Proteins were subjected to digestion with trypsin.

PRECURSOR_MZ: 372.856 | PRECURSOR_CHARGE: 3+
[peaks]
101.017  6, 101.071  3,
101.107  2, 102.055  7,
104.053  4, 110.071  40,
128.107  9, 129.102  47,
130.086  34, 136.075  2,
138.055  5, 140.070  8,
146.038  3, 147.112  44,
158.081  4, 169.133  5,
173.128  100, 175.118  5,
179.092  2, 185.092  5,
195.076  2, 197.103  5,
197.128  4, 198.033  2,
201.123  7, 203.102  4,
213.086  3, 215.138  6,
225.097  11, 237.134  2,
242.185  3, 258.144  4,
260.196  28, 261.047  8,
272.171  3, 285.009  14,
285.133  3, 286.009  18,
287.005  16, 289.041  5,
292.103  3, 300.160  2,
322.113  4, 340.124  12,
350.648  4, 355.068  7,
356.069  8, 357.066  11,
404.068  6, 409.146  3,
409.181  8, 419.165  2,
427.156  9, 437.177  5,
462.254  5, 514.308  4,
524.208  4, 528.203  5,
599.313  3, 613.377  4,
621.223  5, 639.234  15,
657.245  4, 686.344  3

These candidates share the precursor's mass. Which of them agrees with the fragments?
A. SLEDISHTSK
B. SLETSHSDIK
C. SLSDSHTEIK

Chosen: B (SLETSHSDIK).

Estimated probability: 99%
Fragment assignments: K immonium (101.11) | E immonium (102.06) | H immonium (110.07) | y1-H2O (129.10) | y1-NH3 (130.09) | y1 (147.11) | a2 (173.13) | int SH-CO (197.10) | b2 (201.12) | int SH (225.10) | y2-H2O (242.19) | y2 (260.20) | y5++ (300.16) | int HSD-H2O (322.11) | int HSD (340.12) | int SHSD (427.16) | y4 (462.25) | y5 (599.31) | y6 (686.34)